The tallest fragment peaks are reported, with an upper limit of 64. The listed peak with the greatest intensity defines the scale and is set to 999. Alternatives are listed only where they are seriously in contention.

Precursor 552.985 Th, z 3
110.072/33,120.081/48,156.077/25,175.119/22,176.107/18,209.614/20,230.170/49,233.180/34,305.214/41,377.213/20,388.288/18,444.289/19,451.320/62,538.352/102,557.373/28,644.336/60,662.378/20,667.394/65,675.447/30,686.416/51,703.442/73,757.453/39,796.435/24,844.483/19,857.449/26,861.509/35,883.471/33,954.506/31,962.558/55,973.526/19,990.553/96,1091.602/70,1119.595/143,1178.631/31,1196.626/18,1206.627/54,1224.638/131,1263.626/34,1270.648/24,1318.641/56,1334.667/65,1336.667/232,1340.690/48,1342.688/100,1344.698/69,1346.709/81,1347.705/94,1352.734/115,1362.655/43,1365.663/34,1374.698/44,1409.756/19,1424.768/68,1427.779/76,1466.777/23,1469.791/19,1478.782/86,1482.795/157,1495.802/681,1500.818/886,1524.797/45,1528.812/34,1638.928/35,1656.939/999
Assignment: [+304.2071]-RLEASEESK[+304.2071] (0.99)
Chemical formula: C58[13C]14H123N15[15N]4O24; Bond coverage: 7 of 8; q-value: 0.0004; Protein match: Eukaryotic translation initiation factor 3 subunit J (EIF3J, A0A9F2RDW2); Protein positions: 63-71; Species: Python bivittatus; Neutral mass: 1655.933 Da; Residues whose order the peaks leave open: L2-E3
Peaks accounted for:
- cleaved tag, 305.214
- y1, 451.320
- y2, 538.352
- b2-NH3, 557.373
- y3, 667.394
- a3, 675.447
- b3-NH3, 686.416
- b3, 703.442
- b4-NH3, 757.453
- y4, 796.435
- b5-NH3, 844.483
- b5, 861.509
- y5, 883.471
- y6, 954.506
- a6, 962.558
- b6-NH3, 973.526
- b6, 990.553
- a7, 1091.602
- b7, 1119.595
- y8-H2O, 1178.631
- y8, 1196.626
- b8, 1206.627
- precursor, 1656.939

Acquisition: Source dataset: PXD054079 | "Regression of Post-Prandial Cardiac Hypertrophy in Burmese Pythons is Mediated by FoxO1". Source species: Python bivittatus. The protease used was trypsin. The mass spectrometer was Q Exactive HF-X. Multiply charged fragments may be listed at their singly charged m/z, since the data were charge-deconvoluted.